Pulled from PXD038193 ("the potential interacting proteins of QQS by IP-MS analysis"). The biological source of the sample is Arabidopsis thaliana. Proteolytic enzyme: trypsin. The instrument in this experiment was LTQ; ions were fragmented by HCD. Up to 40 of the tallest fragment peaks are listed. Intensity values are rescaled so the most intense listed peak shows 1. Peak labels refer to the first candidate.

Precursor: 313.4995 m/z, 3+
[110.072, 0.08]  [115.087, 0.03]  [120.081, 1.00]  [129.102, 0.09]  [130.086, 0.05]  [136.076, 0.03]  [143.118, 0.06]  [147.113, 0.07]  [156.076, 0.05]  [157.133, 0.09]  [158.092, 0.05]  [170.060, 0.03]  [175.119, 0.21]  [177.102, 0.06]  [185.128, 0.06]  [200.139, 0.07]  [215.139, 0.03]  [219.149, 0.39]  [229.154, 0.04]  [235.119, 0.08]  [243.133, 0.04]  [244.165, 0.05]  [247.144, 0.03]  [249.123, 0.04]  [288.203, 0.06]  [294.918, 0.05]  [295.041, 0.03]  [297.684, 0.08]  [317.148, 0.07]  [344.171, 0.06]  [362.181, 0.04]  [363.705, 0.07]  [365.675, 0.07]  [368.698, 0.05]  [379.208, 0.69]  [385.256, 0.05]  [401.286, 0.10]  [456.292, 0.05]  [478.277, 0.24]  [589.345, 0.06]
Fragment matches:
229.154,y2 +PL
385.256,y3 +R
589.345,y5 +GF
363.705,y6++ +H
110.072,imm. H
120.081,imm. F
Peptide call: DPHGFRPL, favoured, 70%